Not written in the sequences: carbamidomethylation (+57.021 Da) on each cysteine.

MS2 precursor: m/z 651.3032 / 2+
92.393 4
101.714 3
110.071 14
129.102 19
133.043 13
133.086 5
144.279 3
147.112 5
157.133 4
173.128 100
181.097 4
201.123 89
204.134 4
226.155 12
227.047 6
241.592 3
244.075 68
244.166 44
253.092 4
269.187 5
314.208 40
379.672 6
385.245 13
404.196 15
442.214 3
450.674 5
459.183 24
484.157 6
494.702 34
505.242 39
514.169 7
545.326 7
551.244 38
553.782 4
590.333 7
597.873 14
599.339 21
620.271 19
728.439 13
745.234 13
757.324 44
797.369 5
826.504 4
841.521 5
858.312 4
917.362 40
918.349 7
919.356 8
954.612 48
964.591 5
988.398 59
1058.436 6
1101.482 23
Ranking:
1) SLIACHDTCPK: 99%
PTMs: only the fixed ones
Monoisotopic mass: 1300.5904 Da
Precursor mass error: +1.1 ppm
Cleavages seen: 9 of 10
Organism: Helicobacter pylori
Measured neutral mass: 1300.592 Da
Termini: one end was not made by the enzyme
Residues the ladder does not order: S1-L2
Assignments:
92.393 4 ?
101.714 3 ?
110.071 14 immonium H
129.102 19 y1-H2O+
133.043 13 immonium C(cam)
133.086 5 ?
144.279 3 ?
147.112 5 y1+
157.133 4 ?
173.128 100 a2+
181.097 4 ?
201.123 89 b2+
204.134 4 ?
226.155 12 y2-H2O+
227.047 6 ?
241.592 3 ?
244.075 68 ?
244.166 44 y2+
253.092 4 internal HD
269.187 5 ?
314.208 40 b3+
379.672 6 ?
385.245 13 b4+
404.196 15 y3+
442.214 3 ?
450.674 5 y7-NH3++
459.183 24 y7++
484.157 6 ?
494.702 34 y8++
505.242 39 y4+
514.169 7 internal CHDT
545.326 7 ?
551.244 38 y9++
553.782 4 ?
590.333 7 ?
597.873 14 ?
599.339 21 ?
620.271 19 y5+
728.439 13 ?
745.234 13 ?
757.324 44 y6+
797.369 5 b7+
826.504 4 ?
841.521 5 ?
858.312 4 ?
917.362 40 y7+
918.349 7 ?
919.356 8 ?
954.612 48 ?
964.591 5 ?
988.398 59 y8+
1058.436 6 b9+
1101.482 23 y9+

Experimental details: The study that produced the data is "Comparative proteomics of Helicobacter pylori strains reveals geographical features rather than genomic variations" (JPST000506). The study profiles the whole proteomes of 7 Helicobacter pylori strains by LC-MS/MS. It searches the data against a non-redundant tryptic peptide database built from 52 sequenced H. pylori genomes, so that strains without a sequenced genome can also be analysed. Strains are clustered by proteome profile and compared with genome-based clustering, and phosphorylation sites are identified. Sample conditions: organism: Helicobacter pylori. Proteins were subjected to digestion with trypsin.